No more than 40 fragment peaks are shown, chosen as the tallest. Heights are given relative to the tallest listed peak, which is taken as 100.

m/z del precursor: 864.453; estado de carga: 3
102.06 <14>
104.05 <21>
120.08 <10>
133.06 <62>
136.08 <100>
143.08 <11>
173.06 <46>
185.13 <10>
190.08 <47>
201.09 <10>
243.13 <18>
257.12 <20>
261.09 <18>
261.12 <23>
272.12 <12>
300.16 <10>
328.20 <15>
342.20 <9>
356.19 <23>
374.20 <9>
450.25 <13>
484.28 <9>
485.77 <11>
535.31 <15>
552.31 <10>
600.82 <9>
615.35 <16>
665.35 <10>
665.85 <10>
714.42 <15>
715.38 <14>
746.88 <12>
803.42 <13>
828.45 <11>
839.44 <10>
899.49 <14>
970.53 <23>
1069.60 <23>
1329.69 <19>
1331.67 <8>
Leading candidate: VGAGAPVYLAAVMEYLAAEVLELAGN (90%)
Formula: C118H187N27O36S | Calculated mass: 2590.3353 Da | Intensity explained: 76% | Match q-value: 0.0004 | Order not shown by the fragments: V1-V7, M13-E14, Y15-E22
Peak labels: 102.06 immonium E; 104.05 immonium M; 133.06 y(1); 136.08 immonium Y; 143.08 AA internal; 173.06 y(2)-NH3; 185.13 LA internal; 190.08 y(2); 201.09 AE internal; 243.13 LE internal; 257.12 GAGA internal; 261.09 ME internal; 261.12 y(3); 272.12 AAE internal; 300.16 AEV internal; 342.20 EVL internal; 374.20 y(4); 552.31 b(7); 615.35 PVYLAA internal; 715.38 b(8); 828.45 b(9); 899.49 b(10); 970.53 b(11); 1069.60 b(12); 1329.69 b(14)

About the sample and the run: The sample analysed here came from Drosophila melanogaster. Proteins were proteolysed with trypsin. MS2 spectra: HCD, acquired on Q Exactive.